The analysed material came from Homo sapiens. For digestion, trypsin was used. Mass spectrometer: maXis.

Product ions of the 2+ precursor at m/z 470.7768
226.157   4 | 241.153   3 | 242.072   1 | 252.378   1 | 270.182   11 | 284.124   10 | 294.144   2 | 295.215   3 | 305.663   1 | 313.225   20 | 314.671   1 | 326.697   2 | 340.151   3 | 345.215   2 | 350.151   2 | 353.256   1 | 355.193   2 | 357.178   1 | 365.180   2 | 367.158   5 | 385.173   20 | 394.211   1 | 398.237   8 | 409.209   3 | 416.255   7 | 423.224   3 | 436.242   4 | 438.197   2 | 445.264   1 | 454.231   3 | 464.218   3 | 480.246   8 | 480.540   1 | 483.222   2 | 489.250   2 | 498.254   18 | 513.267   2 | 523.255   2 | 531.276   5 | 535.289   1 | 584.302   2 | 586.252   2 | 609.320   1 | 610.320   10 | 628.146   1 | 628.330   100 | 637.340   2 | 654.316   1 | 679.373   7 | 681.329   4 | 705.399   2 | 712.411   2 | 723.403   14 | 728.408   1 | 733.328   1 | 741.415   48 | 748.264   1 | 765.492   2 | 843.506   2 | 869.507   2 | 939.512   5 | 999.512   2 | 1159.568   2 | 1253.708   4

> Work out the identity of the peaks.
531.28 (y4), 628.33 (y5 +P), 314.67 (y5^2+), 741.42 (y6 +L), 869.51 (y7 +K), 313.23 (b3 +AKL), 513.27 (y4-H2O), 295.22 (b3-H2O)

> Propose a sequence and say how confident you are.
AKLPPVC(cam)R - 0.90

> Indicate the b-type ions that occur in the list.
b3.

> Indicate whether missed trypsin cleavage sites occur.
Yes, 1: after K2.

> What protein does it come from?
Unconventional myosin-XVIIIb (MYO18B, Q8IUG5), residues 1134 to 1141.

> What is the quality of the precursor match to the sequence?
Error +7.1 ppm vs. calculated m/z 470.7735.